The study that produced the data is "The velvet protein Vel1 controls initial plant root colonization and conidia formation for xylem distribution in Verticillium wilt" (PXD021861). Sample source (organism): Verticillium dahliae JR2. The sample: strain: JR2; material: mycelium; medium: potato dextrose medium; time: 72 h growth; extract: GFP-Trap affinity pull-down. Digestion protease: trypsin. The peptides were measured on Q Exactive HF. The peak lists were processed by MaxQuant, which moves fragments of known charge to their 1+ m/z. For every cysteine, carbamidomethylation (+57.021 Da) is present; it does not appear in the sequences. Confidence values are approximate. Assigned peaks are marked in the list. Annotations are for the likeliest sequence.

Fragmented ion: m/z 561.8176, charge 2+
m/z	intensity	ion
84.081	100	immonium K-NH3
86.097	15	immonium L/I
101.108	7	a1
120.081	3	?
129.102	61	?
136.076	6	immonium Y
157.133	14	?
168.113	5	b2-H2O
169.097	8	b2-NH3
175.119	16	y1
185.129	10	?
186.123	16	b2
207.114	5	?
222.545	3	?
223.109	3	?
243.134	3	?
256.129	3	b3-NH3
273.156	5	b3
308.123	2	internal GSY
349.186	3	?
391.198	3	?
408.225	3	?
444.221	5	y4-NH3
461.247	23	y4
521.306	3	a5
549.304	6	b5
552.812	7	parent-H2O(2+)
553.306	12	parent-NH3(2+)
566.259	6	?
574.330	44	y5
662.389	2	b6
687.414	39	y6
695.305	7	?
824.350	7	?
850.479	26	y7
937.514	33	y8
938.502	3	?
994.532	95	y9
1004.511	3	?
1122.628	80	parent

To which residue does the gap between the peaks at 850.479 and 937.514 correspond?
The residue mass of serine (S) is 87.032, which matches the gap of 87.035.

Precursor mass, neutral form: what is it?
From (m/z − 1.00728) × 2 we get 1121.621 Da.

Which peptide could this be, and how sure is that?
KGSYLINTAR (near certain)

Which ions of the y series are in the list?
y1, y4, y5, y6, y7, y8 and y9.

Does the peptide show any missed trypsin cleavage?
The sequence shows 1: after K1.

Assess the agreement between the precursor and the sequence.
The calculated value is m/z 561.8169, and the resulting error is +1.2 ppm.

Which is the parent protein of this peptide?
Formate dehydrogenase (BJF96_g1329, A0AA44WQ41), residues 250 to 259 (other genes whose proteins hold it: 1).